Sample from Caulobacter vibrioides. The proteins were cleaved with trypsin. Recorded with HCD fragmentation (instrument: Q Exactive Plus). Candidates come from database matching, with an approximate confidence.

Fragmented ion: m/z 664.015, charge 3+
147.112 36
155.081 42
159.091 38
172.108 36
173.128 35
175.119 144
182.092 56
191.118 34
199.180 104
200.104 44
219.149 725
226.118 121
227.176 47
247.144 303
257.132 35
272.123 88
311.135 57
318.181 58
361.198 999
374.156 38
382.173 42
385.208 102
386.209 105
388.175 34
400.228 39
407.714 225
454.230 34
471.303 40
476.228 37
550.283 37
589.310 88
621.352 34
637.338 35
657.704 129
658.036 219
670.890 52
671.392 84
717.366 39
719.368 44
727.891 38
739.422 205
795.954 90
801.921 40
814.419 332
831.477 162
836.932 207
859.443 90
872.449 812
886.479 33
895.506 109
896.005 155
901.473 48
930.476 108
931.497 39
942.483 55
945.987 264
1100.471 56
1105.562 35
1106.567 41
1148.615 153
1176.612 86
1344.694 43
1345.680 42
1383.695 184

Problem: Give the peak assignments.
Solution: immonium W = 159.09, y1+ = 175.12, a2+ = 219.15, internal-PQ = 226.12, b2+ = 247.14, b3+ = 318.18, y2+ = 361.20, internal-AATR = 400.23, y6++ = 407.71, internal-PQLD = 454.23, y3+ = 476.23, y4+ = 589.31, b13++ = 637.34, y5+ = 717.37, y6+ = 814.42, y15++ = 836.93, y16++ = 872.45, y8+ = 942.48, y17++ = 945.99, a12+ = 1148.62, b12+ = 1176.61

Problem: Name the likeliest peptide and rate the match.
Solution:
* VFAATRPSAFGAPQLDWR (prob. 0.99)

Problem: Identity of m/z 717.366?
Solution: m/z 717.366 = y5+; the last 5 residues (QLDWR), charge 1+.

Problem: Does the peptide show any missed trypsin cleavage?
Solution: No missed cleavages.

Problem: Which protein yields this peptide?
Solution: histidine kinase (phyK, A0A0H3CDH4), residues 206 to 223.

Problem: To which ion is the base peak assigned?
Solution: m/z 361.198 is identified as y2+, representing the last 2 residues (WR), charge 1+.